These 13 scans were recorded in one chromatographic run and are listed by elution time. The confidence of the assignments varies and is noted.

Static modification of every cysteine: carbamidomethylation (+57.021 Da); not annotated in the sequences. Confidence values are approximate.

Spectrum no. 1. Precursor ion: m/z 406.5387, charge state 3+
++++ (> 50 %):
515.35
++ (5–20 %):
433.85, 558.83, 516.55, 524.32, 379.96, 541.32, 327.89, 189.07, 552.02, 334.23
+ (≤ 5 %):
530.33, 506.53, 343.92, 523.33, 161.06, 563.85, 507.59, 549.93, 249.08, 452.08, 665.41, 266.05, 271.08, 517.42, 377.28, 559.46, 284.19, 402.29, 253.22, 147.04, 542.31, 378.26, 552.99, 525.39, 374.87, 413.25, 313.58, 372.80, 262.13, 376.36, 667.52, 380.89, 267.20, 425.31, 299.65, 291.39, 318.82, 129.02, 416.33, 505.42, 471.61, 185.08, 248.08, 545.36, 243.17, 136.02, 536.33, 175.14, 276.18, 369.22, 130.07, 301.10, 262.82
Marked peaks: y3 +QVR (402.29), y4 +Q (530.33), y7++ +AQH (433.85), y8++ +Y (515.35), y9++ +S (558.83), b2 +TS (189.07), a2 (161.06)
Suggested sequence: TSYAQHQQVR
Confidence: probable
Error: -0.5 ppm | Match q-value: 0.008

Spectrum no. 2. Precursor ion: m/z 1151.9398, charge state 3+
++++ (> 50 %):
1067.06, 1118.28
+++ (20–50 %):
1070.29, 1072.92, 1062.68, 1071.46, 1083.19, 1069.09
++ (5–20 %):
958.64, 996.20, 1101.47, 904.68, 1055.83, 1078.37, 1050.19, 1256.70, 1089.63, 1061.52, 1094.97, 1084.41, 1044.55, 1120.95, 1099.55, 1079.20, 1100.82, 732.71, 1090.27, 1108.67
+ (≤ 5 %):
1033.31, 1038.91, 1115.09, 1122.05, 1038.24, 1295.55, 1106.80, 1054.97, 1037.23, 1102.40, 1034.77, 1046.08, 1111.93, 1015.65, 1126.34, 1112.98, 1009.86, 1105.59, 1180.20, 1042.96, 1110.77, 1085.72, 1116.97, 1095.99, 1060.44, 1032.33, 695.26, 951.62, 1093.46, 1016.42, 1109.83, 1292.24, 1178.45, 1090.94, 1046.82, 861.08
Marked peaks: no ion series assigned
Suggested sequence: unidentified

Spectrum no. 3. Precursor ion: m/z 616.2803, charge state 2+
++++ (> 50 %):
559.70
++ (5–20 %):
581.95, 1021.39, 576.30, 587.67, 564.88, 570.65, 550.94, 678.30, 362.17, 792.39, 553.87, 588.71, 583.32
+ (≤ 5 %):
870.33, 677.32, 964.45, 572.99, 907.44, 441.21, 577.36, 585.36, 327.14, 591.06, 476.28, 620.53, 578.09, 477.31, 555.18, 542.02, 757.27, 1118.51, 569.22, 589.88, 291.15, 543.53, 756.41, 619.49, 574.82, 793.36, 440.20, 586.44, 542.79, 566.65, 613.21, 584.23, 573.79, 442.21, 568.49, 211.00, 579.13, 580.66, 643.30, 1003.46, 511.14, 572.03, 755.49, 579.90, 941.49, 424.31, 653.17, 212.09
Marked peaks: no ion series assigned
Suggested sequence: no confident match

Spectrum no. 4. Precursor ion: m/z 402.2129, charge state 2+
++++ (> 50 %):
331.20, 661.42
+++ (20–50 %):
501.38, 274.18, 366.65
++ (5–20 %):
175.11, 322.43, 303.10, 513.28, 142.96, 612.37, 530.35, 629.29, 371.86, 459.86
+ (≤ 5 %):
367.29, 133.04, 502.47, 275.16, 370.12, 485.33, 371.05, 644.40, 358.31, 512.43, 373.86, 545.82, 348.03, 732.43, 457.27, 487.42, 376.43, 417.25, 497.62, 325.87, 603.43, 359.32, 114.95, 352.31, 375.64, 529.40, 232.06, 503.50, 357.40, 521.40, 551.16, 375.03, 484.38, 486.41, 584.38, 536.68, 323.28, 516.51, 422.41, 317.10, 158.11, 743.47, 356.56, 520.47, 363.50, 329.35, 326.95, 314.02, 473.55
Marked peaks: y1 +R (175.11), y2 +V (274.18), y4 +NL (501.38), y5 +C (661.42), y5++ (331.20), y6 +A (732.43), y6++ (366.65), b2 +AA (142.96), b3 +C (303.10), b4 +N (417.25), b5 +L (530.35), b6 +V (629.29), y5-NH3 (644.40), b5-NH3 (513.28), b6-NH3 (612.37), y4 iso1 (502.47)
Suggested sequence: AACNLVR
Confidence: probable
Error: -0.9 ppm | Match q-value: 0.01 | Source protein: ATP-dependent 6-phosphofructokinase, platelet type (Pfkp, P47860) | Location: 110-116

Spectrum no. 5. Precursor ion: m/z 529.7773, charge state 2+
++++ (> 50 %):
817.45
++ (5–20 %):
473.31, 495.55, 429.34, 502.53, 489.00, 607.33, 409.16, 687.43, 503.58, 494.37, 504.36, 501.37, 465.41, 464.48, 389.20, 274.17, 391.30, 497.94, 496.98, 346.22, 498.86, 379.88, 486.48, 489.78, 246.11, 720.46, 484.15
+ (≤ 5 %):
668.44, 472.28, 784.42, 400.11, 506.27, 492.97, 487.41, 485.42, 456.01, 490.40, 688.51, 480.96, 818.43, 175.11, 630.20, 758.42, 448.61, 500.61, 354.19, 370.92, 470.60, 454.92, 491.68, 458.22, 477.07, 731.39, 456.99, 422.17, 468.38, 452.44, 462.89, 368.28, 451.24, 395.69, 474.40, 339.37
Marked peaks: y1 +R (175.11), y3 +SE (391.30), y4 +D (506.27), y5 +T (607.33), y6 +L (720.46), y7 +P (817.45), y7++ (409.16), y8++ +K (473.31), b3 +[Acetyl]-AKP (339.37), b4 +L (452.44), b6 +TD (668.44), y8-H2O++ (464.48), y7 iso1 (818.43)
Suggested sequence: [Acetyl]-AKPLTDSER
Confidence: probable
Error: -0.3 ppm | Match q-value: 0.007 | Source protein: Glycogen phosphorylase, brain form (Pygb, P53534) | Location: 2-10

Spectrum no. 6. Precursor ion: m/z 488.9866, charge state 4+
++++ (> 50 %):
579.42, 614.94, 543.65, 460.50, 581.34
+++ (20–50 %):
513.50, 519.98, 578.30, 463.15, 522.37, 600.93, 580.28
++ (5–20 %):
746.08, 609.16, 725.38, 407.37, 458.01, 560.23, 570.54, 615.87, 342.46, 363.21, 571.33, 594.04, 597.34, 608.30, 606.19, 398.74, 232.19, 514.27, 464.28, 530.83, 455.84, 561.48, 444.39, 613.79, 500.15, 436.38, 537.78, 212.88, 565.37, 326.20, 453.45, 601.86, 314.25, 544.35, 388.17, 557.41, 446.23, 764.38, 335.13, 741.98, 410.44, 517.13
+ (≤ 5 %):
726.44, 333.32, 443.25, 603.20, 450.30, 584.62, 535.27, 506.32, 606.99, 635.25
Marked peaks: no ion series assigned
Suggested sequence: no reliable match

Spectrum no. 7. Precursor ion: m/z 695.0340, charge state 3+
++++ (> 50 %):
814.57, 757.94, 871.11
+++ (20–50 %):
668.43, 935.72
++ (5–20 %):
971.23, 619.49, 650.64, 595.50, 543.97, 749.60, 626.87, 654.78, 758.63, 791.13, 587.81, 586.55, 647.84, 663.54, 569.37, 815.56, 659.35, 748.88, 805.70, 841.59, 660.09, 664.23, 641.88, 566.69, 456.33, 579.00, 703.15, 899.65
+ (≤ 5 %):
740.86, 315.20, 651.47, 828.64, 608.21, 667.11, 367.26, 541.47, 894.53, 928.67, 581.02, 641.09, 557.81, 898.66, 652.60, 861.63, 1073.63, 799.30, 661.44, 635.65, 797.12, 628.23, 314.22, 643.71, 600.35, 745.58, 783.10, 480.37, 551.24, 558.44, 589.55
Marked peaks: no ion series assigned
Suggested sequence: unknown

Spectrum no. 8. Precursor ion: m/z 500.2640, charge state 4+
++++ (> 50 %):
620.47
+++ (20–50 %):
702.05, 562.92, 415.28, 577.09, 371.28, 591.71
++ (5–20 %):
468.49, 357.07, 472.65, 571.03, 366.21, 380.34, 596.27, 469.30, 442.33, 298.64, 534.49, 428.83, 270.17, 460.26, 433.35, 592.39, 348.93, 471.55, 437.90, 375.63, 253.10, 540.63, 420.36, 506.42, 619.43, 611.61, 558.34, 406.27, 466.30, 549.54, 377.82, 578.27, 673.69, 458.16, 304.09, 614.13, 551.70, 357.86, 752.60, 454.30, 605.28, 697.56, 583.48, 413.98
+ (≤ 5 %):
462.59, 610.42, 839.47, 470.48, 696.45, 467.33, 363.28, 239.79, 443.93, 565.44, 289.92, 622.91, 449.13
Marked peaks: no ion series assigned
Suggested sequence: not identified

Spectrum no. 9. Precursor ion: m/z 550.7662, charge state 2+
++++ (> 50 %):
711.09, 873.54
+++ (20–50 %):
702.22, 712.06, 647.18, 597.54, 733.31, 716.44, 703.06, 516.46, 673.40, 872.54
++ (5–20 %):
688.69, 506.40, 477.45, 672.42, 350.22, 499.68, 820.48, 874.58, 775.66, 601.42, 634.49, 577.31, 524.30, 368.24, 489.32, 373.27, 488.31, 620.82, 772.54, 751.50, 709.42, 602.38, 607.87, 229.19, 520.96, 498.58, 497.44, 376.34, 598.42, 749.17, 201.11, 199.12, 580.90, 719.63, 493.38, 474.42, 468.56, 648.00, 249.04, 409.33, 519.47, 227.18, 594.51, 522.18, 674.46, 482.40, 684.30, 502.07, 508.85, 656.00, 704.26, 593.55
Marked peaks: y3 +TFT (368.24), y5 +GV (524.30), b5 (577.31), b7 +GV (733.31), y3-H2O (350.22), b4-H2O (488.31), b4-NH3 (489.32), b7-NH3 (716.44)
Suggested sequence: VYNEAGVTFT
Confidence: possible

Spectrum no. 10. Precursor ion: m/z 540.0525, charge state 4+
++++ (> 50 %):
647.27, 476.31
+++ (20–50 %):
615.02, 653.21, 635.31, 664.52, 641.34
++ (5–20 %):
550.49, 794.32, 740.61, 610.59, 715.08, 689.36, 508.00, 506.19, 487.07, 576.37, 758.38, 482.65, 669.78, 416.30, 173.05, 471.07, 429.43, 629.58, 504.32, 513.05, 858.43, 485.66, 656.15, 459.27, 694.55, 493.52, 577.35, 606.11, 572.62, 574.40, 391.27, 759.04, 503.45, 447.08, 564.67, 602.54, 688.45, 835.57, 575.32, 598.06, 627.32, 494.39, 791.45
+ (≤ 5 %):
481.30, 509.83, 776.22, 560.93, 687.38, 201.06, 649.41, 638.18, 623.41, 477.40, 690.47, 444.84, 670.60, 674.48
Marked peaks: y3 +KLR (416.30), y9++ (550.49), y10++ +E (615.02), y11++ +V (664.52), y12++ +T (715.08), y13++ +S (758.38), y13+++ (506.19), y14++ +A (794.32), y15++ +E (858.43), y16+++ +I (610.59), y17+++ +Q (653.21), b2 +TV (201.06)
Suggested sequence: TVQIEASTVEIEERGVKLR
Confidence: confident
Error: +0.4 ppm | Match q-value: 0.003

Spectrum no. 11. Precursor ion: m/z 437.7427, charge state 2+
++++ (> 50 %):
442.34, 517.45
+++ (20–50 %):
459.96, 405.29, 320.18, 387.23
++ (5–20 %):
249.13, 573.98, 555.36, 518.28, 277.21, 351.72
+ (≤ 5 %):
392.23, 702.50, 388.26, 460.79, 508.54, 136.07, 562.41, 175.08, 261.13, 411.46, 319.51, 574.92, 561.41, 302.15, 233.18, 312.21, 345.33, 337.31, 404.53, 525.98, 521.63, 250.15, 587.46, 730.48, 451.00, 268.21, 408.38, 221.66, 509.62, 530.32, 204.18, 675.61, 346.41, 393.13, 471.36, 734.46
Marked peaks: y1 +R (175.08), y3 +GL (345.33), y4 +P (442.34), y5 +I (555.36), y6 +F (702.50), y6++ (351.72), b3 +GDF (320.18), b5 +IP (530.32), b3-H2O (302.15), a4 (405.29)
Suggested sequence: GDFIPGLR
Confidence: probable
Error: -0.0 ppm | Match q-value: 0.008

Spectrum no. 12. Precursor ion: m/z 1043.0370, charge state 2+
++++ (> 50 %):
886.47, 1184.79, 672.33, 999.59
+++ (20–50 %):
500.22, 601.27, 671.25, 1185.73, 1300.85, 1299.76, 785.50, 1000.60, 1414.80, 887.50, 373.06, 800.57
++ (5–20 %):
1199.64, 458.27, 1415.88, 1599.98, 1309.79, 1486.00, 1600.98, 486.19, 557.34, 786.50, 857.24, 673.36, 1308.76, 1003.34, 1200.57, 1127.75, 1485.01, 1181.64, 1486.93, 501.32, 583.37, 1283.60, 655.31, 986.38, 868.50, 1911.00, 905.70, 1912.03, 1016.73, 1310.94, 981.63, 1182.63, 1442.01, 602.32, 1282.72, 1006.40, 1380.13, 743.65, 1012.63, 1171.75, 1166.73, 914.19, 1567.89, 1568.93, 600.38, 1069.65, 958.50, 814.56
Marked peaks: y4 (500.22), y5 +T (601.27), y6 +A (672.33), y7 +L (785.50), y8 +T (886.47), y9 +I (999.59), y10 +K (1127.75), y11 +G (1184.79), y12 +D (1299.76), y13 +D (1414.80), y14 +A (1486.00), y14++ (743.65), y15 +N (1599.98), y15++ (800.57), y16++ +I (857.24), y17++ +N (914.19), b3 +[Gln->pyro-Glu]-QFN (373.06), b4 +I (486.19), b5 +N (600.38), b6 +A (671.25), b9 +DDG (958.50), b11 +KI (1199.64), b12 +T (1300.85), b18 (1911.00), y6-NH3 (655.31), y8-H2O (868.50), y9-H2O (981.63), y11-H2O (1166.73), b10-NH3 (1069.65), b11-H2O (1181.64), b12-NH3 (1283.60), b15-H2O (1567.89), a4 (458.27), b5-NH3 or y5-H2O (583.37), y4 iso1 (501.32), y5 iso1 (602.32), y6 iso1 (673.36), y8 iso1 (887.50), y9 iso1 (1000.60), y11 iso1 (1185.73), b11 iso1 (1200.57), y13 iso1 (1415.88), y14 iso1 (1486.93), y15 iso1 (1600.98), b18 iso1 (1912.03)
Suggested sequence: [Gln->pyro-Glu]-QFNINADDGKITLATPLDR
Confidence: confident
Error: +2.7 ppm | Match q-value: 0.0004 | Source protein: Cadherin-8 (Cdh8, O54800) | Location: 438-456

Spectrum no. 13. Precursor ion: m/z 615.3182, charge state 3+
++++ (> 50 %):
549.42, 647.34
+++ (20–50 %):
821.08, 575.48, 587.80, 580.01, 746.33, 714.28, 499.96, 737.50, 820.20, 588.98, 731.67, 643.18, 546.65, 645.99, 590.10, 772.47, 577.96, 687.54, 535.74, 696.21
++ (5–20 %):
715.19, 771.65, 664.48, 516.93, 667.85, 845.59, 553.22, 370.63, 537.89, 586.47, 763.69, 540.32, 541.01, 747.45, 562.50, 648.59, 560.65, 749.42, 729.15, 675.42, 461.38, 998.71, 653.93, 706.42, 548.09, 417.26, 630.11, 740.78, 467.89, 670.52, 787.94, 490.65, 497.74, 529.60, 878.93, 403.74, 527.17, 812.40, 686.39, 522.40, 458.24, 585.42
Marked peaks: no ion series assigned
Suggested sequence: none found

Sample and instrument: Taxonomy: Rattus norvegicus. The study characterises AMPA receptor complexes containing the auxiliary subunit GSG1L in rat brain. GSG1L-containing complexes were affinity purified from solubilized brain membranes of wild-type rats with three anti-GSG1L antibodies, with GSG1L knockout brain as negative control, and co-purified proteins were quantified by LC-MS/MS. Conditions of this sample: material: brain membranes; extract: affinity purified protein complexes, in-gel tryptic digest. Enzyme used for proteolysis: trypsin. Acquired on LTQ Orbitrap Elite. MS2 resolution: low (0.5 m/z tolerance).